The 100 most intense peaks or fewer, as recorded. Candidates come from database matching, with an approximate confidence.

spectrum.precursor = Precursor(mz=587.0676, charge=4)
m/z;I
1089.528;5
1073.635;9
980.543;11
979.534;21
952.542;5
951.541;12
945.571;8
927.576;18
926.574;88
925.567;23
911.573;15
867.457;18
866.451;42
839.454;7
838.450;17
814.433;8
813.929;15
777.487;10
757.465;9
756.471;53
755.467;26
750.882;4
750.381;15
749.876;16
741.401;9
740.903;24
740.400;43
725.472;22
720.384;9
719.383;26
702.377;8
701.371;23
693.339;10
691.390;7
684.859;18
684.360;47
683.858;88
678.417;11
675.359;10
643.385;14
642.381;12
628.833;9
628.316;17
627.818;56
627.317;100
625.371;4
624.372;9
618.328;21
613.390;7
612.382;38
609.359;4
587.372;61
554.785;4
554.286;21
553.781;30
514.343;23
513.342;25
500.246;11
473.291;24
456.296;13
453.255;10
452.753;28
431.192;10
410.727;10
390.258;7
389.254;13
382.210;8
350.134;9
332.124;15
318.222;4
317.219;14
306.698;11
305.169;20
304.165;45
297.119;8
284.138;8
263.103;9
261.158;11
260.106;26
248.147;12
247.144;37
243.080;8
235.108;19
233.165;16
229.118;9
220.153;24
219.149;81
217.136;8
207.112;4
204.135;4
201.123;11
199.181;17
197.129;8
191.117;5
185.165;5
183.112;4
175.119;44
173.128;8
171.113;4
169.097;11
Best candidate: LRGYGATFLIFSDYERPAIR - 99%
Modifications: none | Molecular formula: C109H165N29O29 | Mass error: +3.6 ppm | Backbone bonds with an ion: 10 of 19 | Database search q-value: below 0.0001 | Residues the ladder does not order: L1-A6, S12-D13, Y14-E15, P17-I19
Peaks accounted for: y1 175.119 | y4 456.296 | y5++ 306.698 | y7++ 452.753 | y9++ 553.781 | y10++ 627.317 | y11++ 683.858 | y12++ 740.400 | y13++ 813.929 | b6 618.328 | b7 719.383 | b8 866.451 | b9 979.534 | y9-NH3 1089.528 | b7-H2O 701.371 | a7 691.390 | a8 838.450 | a9 951.541 | int FSD-H2O 332.124 | int FSD 350.134 | y7++ 13C 453.255 | y9++ 13C 554.286 | y9++ 13C2 554.785 | y10++ 13C 627.818 | y10++ 13C2 628.316 | y11++ 13C 684.360 | y11++ 13C2 684.859 | b7-H2O 13C 702.377 | b7 13C 720.384 | y12++ 13C 740.903 | y12++ 13C2 741.401 | y13++ 13C 814.433 | a8 13C 839.454 | b8 13C 867.457 | a9 13C 952.542 | b9 13C 980.543

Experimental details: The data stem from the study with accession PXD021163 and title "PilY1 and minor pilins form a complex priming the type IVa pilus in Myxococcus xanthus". The sample was sourced from Myxococcus xanthus DK 1622. Sample conditions: strain: DK1622 derivative. Peptides were produced with trypsin as the protease. Instrument for these spectra: Q Exactive.